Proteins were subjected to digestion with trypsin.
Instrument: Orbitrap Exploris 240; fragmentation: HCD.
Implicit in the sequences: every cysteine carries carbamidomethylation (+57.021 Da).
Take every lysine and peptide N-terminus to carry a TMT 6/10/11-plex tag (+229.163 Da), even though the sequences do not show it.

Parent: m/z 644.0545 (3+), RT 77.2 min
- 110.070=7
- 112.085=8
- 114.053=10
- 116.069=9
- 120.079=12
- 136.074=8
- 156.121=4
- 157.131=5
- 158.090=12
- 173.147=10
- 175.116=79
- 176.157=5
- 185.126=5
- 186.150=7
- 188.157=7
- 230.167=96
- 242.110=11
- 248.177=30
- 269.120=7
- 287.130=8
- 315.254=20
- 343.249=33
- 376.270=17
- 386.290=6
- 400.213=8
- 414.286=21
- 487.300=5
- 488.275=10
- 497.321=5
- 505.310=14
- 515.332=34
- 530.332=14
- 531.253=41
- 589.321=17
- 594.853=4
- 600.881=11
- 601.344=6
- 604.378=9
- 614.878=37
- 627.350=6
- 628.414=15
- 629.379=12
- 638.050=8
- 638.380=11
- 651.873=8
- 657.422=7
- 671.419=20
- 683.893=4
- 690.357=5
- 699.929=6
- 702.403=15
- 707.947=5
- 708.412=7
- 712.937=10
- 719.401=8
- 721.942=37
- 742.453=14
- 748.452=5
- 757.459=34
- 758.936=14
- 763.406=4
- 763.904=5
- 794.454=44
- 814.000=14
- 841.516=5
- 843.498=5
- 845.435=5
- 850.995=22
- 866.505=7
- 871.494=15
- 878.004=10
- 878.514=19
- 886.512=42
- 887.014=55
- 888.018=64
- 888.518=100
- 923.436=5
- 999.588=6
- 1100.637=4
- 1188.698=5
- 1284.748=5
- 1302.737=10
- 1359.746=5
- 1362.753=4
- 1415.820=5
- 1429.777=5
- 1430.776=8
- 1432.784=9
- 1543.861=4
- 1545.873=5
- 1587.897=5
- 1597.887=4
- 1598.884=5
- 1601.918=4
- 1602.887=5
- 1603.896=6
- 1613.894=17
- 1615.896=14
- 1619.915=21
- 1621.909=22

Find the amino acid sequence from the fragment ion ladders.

The neutral mass is 1929.142 Da for the 3+ precursor at m/z 644.0545.

y ladder, starting at 19.018 for water plus a proton, read from the C-terminus:
y1 175.116: +156.098 = R
y ion 488.275: +313.159 = unidentified residues
y ion 589.321: +101.046 = T
y ion 702.403: +113.082 = L/I
y ion 1188.698: +486.295 = a gap that may be E + K(+229.16) (this step gives no order)
y ion 1302.737: +114.039 = N
y ion 1415.820: +113.083 = L/I
y ion 1587.897: +172.077 = a gap that may be A + T (this step gives no order)
Remainder from the last y ion to MH+: 342.25 = L/I with the terminal +229.16

b ladder, starting at 1.007 for a proton, read from the N-terminus:
b1 343.249: +342.242 = L/I with the terminal +229.16
b2 414.286: +71.037 = A
b3 515.332: +101.046 = T
b4 628.414: +113.082 = L/I
b5 742.453: +114.039 = N
b6 871.494: +129.041 = E

Given the precursor mass, the b ion at 871.494 and the y ion at 702.403 break bonds that are 357.26 apart: K(+229.16)

What the steps support is LATLNEKLT[gap 313.159]R; they leave the rest open. L is written for L/I.

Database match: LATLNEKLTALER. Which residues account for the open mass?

313.159: ALE, 313.164 by calculation
Total: 1929.166 Da calculated, 1929.142 Da from the precursor.

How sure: 99%
Peak labels:
112.085 Imm-R-NH3
157.131 internal AL-CO
158.090 y(1)-NH3
175.116 y(1)
185.126 internal AL
230.167 tag ion
287.130 y(2)-NH3
315.254 a(1)
343.249 b(1)
386.290 a(2)
400.213 y(3)-NH3
414.286 b(2)
487.300 internal EK
488.275 y(4)
497.321 b(3)-H2O
515.332 b(3)
530.332 y(7)++
589.321 y(5)
594.853 y(8)++
601.344 internal NEK
614.878 b(7)++
628.414 b(4)
638.050 prec-H2O+++
638.380 prec-NH3+++
651.873 y(9)++
671.419 b(8)++
702.403 y(6)
708.412 y(10)++
712.937 b(9)-H2O++
721.942 b(9)++
742.453 b(5)
748.452 b(10)-H2O++
757.459 b(10)++
758.936 y(11)++
794.454 y(12)++
814.000 b(11)++
843.498 a(6)
871.494 b(6)
878.514 b(12)++
1188.698 y(8)
1302.737 y(9)
1415.820 y(10)
1587.897 y(12)